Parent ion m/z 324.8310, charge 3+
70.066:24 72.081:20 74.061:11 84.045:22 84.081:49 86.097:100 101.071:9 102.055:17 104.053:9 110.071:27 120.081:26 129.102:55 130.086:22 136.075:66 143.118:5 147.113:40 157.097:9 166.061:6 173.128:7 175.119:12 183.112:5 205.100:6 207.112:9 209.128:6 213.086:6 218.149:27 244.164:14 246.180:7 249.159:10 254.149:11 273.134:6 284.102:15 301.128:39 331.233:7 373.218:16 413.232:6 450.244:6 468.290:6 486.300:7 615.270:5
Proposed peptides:
  YHPDELAK (prob. 90%)
Formula: C44H65N11O14
Theoretical neutral mass: 971.4712 Da
Backbone bonds with an ion: 4 of 7
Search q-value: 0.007
Protein match: Glucokinase-1 (GLK1, P17709)
Location: 143-150
Neutral mass: 971.471 Da
Order not fixed by the main ion series: Y1-H2, P3-E5
What each peak is: 147.113 is y1 +K, 74.061 is y1++, 218.149 is y2 +A, 331.233 is y3 +L, 301.128 is b2 +YH, 129.102 is y1-H2O, 130.086 is y1-NH3, 273.134 is a2, 213.086 is internal PD, 70.066 is imm(P), 84.045 is imm(E-H2O), 84.081 is imm(K-NH3), 86.097 is imm(L/I), 102.055 is imm(E), 110.071 is imm(H), 136.075 is imm(Y)

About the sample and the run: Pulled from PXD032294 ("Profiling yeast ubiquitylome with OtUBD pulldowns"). Sample: Saccharomyces cerevisiae. Sample conditions: material: whole cell lysate, affinity pulldown eluate; medium: YPD; time: mid-exponential phase. Proteins were cut into peptides with trypsin. Data acquired on Q Exactive.